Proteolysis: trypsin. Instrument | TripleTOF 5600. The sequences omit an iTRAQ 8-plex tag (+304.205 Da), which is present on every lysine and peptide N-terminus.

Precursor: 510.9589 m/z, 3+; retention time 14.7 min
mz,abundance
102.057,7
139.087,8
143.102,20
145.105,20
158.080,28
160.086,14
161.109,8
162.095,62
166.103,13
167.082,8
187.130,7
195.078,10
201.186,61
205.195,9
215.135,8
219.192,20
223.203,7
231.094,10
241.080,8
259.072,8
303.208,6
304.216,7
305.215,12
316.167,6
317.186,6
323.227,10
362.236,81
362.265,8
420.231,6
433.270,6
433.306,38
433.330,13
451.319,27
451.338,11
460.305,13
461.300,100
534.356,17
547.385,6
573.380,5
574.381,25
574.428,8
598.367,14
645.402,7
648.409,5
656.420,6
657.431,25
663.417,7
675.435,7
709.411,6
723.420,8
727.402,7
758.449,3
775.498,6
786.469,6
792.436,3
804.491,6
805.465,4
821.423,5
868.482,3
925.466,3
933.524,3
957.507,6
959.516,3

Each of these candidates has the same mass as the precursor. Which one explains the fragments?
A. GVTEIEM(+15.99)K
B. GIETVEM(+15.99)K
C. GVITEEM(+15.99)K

Result: C, GVITEEM(+15.99)K. Matched b and y ion counts: 7 for A, 6 for B and 10 for C.

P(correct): 0.99
Explained peaks: {"E immonium": 102.06, "cleaved tag": 305.22, "b1": 362.24, "a2": 433.31, "y1": 451.32, "b2": 461.30, "y2-CH4SO": 534.36, "b3": 574.38, "y2": 598.37, "b4-H2O": 657.43, "b4": 675.44, "y3-H2O": 709.41, "y3": 727.40, "b5-H2O": 786.47, "y4-CH4SO": 792.44, "b5": 804.49, "b6": 933.52, "y5": 957.51}